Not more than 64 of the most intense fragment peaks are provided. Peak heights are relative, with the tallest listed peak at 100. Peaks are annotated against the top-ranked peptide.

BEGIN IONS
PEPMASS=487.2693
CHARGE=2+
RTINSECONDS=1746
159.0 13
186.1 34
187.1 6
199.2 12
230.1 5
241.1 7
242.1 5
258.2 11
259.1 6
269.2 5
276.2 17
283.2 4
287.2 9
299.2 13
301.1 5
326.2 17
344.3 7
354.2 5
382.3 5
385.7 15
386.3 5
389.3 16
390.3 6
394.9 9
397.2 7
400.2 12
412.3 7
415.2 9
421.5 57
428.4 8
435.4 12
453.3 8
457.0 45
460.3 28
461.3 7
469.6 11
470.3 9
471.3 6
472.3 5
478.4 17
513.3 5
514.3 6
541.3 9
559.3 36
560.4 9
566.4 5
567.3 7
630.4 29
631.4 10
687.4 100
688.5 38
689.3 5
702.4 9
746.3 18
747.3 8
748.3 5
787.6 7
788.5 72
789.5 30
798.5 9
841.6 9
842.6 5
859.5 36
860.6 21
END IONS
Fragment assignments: b2 at 186.1; y2-H2O at 258.2; b3-H2O at 269.2; y2 at 276.2; b3 at 287.2; b4-H2O at 326.2; y3 at 389.3; y3 iso1 at 390.3; y8^2+ at 394.9; b5-H2O at 397.2; b5 at 415.2; y9-H2O^2+ at 421.5; y4 at 460.3; y4 iso1 at 461.3; precursor-H2O^2+ at 478.4; b6 at 514.3; y5-H2O at 541.3; y5 at 559.3; y5 iso1 at 560.4; b7-H2O at 567.3; y6 at 630.4; y6 iso1 at 631.4; y7 at 687.4; y7 iso1 at 688.5; y8 at 788.5; y8 iso1 at 789.5; y9-H2O at 841.6; y9 at 859.5; y9 iso1 at 860.6
Peptide candidates:
- (+43.01)-AATGAVAIEK	70%
- none of these	30%
Precursor neutral mass: 972.524 Da

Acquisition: Recorded for this sample: organism: enrichment culture (Acetobacterium wieringae and Comamonas sp.); material: cells; medium: H2/bicarbonate minimal medium; treatment: no isoprene; time: 10 days. Protease for the digest: trypsin. Fragmentation was carried out by HCD, with Orbitrap Fusion Lumos as the instrument. Low-resolution MS/MS; allow 0.5 m/z on fragment masses.